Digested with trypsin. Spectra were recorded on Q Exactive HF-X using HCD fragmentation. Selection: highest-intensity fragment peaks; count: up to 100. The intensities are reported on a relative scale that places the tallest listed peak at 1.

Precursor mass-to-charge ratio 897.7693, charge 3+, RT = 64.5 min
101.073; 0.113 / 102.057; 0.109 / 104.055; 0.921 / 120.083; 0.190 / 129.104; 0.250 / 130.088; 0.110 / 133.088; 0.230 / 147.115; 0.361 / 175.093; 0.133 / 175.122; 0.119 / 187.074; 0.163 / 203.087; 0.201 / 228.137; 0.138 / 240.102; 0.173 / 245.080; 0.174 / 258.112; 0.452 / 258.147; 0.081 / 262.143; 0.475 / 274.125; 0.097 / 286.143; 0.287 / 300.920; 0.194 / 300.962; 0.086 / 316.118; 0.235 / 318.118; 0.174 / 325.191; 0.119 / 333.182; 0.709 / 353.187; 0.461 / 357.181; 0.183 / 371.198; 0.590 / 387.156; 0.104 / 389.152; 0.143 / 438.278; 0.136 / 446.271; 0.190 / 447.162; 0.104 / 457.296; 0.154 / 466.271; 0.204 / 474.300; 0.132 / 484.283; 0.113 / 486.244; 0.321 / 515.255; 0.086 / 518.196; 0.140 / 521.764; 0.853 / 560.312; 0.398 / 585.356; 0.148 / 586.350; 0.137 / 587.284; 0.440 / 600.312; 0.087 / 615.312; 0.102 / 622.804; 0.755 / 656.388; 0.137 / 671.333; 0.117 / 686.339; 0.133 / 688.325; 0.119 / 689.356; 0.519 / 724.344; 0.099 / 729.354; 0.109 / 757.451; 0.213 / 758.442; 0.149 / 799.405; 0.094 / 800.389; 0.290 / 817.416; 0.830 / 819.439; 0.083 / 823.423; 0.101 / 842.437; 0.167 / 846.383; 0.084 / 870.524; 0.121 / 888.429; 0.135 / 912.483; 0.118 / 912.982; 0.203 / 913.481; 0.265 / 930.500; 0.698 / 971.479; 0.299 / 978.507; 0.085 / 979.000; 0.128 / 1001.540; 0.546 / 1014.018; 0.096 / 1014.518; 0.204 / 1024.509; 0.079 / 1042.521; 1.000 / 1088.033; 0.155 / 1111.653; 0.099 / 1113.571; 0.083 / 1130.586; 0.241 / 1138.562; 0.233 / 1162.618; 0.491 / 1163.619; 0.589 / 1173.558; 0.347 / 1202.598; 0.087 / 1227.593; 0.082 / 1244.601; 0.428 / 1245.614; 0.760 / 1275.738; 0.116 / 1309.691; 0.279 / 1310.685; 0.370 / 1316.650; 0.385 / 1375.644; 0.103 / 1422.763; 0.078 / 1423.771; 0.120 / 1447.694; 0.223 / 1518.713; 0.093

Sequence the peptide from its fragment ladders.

Precursor (3+) at m/z 897.7693: neutral mass 2690.286 Da.

y ladder, read from the C-terminal end, beginning with water plus a proton (19.018):
y1 147.115: +128.097 = K
y2 262.143: +115.028 = D
y3 333.182: +71.039 = A
y4 446.271: +113.089 = L/I
y5 560.312: +114.041 = N
y6 689.356: +129.044 = E
y7 817.416: +128.060 = Q
y8 930.500: +113.084 = L/I
y9 1001.540: +71.040 = A
y10 1130.586: +129.046 = E
y11 1245.614: +115.028 = D
y12 1316.650: +71.036 = A
y13 1447.694: +131.044 = M
From the end of the y ladder to the whole peptide (MH+): 1243.60 = a gap of unknown composition

For the b series, read from the N-terminus and start from a proton (1.007):
b(n) 286.143: +285.136 = maybe E + R, or V + W; order not shown
b(n) 357.181: +71.038 = A
b(n) 600.312: +243.131 = maybe D + K, or R + S; order not shown
b(n) 729.354: +129.042 = E
b(n) 842.437: +113.083 = L/I
b(n) 971.479: +129.042 = E
b(n) 1042.521: +71.042 = A
b(n) 1173.558: +131.037 = M
b(n) 1244.601: +71.043 = A
b(n) 1375.644: +131.043 = M

These singly charged ions give only part of the sequence: [285.136]A[243.131]ELEAMAMADEALQENLADK. I and L are not distinguished.

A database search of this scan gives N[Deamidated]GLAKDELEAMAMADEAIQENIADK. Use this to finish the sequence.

The gap of 285.136 is N[Deamidated]GL, calculated 285.132.
The gap of 243.131 is KD, calculated 243.122.
Its calculated mass is 2690.242 Da, and the precursor gives 2690.286.

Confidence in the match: good
Fragment annotation: imm. Q (101.073); imm. E (102.057); imm. M (104.055); y1-H2O (129.104); y1-NH3 (130.088); y1 (147.115); internal AM-CO (175.093); internal AD (187.074); internal AM (203.087); internal NI (228.137); internal QE-H2O (240.102); internal DE (245.080); internal QE (258.112); a3 (258.147); y2 (262.143); internal AMA (274.125); b3 (286.143); internal ADE (316.118); internal MAD (318.118); y3 (333.182); internal IQE-H2O (353.187); b4 (357.181); internal IQE (371.198); internal ADEA (387.156); internal AMAD (389.152); y4 (446.271); internal MADE (447.162); b9++ (486.244); b10++ (521.764); y5 (560.312); b11++ (587.284); b6 (600.312); b12++ (622.804); b13++ (688.325); y6 (689.356); y13++ (724.344); b7 (729.354); y7-H2O (799.405); y7-NH3 (800.389); y7 (817.416); b8 (842.437); y8-H2O (912.483); y8-NH3 (913.481); y8 (930.500); b9 (971.479); y9 (1001.540); a10 (1014.518); b10-H2O (1024.509); b10 (1042.521); y10 (1130.586); b11 (1173.558); y11-H2O (1227.593); b12 (1244.601); y11 (1245.614); y12 (1316.650); b13 (1375.644); y13 (1447.694)